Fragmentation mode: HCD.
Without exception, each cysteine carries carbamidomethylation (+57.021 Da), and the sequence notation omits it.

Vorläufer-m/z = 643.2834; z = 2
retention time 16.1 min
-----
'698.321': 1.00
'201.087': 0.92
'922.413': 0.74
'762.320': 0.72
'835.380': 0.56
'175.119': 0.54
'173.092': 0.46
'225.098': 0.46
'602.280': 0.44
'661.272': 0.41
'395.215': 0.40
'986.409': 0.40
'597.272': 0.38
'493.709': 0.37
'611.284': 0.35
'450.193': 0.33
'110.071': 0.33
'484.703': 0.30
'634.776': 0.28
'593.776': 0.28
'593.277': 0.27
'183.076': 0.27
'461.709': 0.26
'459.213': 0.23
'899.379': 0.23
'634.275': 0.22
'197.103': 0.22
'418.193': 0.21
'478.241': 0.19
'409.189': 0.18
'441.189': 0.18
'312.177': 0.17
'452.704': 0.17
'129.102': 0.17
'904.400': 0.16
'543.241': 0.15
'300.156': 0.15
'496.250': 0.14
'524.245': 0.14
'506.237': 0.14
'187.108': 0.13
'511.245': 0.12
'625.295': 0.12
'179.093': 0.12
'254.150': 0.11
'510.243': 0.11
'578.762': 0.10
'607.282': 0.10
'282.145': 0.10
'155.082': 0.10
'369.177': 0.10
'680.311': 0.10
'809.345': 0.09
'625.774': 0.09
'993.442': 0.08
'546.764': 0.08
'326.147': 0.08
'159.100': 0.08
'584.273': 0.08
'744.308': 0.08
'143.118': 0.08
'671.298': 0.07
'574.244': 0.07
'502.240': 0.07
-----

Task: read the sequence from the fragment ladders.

The precursor ion (m/z 643.2834, charge 2+) has a neutral mass of 1284.552 Da.

The y-ion series, read from the C-terminus, with a start of 19.018 (water plus a proton):
y1 175.119: +156.101 = R
y2 312.177: +137.058 = H
y3 459.213: +147.036 = M(+15.99)
y4 574.244: +115.031 = D
y5 661.272: +87.028 = S
y6 762.320: +101.048 = T
y7 899.379: +137.059 = H
y8 986.409: +87.030 = S
Final y -> MH+: 299.15 = a gap that may be L/I + W (this step gives no order)

b-ion series, N-terminus onward, starting at 1.007 (a proton):
b2 201.087: +200.080 = a gap that may be A + E (this step gives no order)
b3 300.156: +99.069 = V
b5 524.245: +224.089 = a gap that may be H + S (this step gives no order)
b6 625.295: +101.050 = T

Reading, N- to C-terminus: (200.080 Da)VSHTSDM[Oxidation]HR (unresolved stretches are given as masses).

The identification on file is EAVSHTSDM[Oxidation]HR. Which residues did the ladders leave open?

Gap 200.080 -> EA (200.080)
The peptide's calculated mass is 1284.552 Da.

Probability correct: 99%
Explained peaks: 698.321 (y6-CH4SO), 201.087 (b2), 922.413 (y8-CH4SO), 762.320 (y6), 835.380 (y7-CH4SO), 175.119 (y1), 173.092 (a2), 225.098 (SH internal), 661.272 (y5), 395.215 (y3-CH4SO), 986.409 (y8), 597.272 (y5-CH4SO), 493.709 (y8++), 611.284 (prec-CH4SO++), 450.193 (y7++), 110.071 (imm(H)), 484.703 (y8-H2O++), 634.776 (prec-NH3++), 183.076 (b2-H2O), 461.709 (y8-CH4SO++), 459.213 (y3), 899.379 (y7), 634.275 (prec-H2O++), 197.103 (SH-CO internal), 418.193 (y7-CH4SO++), 441.189 (y7-H2O++), 312.177 (y2), 543.241 (y9++), 300.156 (b3), 496.250 (a5), 524.245 (b5), 506.237 (b5-H2O), 187.108 (VS internal), 511.245 (y9-CH4SO++), 625.295 (b6), 510.243 (y4-CH4SO), 578.762 (y10++), 607.282 (b6-H2O), 282.145 (b3-H2O), 369.177 (b4-H2O), 809.345 (b8-H2O), 546.764 (y10-CH4SO++), 326.147 (SHT internal), 744.308 (y6-H2O), 574.244 (y4)